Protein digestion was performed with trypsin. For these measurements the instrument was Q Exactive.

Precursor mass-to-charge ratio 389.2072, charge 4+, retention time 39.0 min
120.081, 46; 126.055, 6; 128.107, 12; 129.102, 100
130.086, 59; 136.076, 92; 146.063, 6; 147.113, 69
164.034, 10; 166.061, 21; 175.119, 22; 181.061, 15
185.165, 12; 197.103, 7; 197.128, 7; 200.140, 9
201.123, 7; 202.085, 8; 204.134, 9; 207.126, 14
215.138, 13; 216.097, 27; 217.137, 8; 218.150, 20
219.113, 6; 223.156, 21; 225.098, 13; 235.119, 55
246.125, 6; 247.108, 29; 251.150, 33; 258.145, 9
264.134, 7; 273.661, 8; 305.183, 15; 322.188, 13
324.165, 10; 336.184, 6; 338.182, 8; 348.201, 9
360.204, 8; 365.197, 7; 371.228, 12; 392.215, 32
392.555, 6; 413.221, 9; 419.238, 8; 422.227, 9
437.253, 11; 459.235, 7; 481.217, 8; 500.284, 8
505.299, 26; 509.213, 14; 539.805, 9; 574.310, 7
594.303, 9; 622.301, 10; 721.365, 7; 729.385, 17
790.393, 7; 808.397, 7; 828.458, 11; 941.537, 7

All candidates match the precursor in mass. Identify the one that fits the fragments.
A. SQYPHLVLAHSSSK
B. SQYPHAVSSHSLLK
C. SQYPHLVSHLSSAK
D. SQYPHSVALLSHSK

C, that is, SQYPHLVSHLSSAK.

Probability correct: 99%
Identified fragments:
- 147.113: y1
- 218.150: y2
- 305.183: y3
- 392.215: y4
- 505.299: y5
- 729.385: y7
- 365.197: y7++
- 828.458: y8
- 941.537: y9
- 539.805: y10++
- 360.204: y10+++
- 392.555: y11+++
- 216.097: b2
- 413.221: b7++
- 129.102: y1-H2O
- 130.086: y1-NH3
- 200.140: y2-H2O
- 201.123: y2-NH3
- 808.397: b7-NH3
- 324.165: int VSH
- 338.182: int SHL
- 348.201: int PHL
- 437.253: int HLVS
- 136.076: Y immonium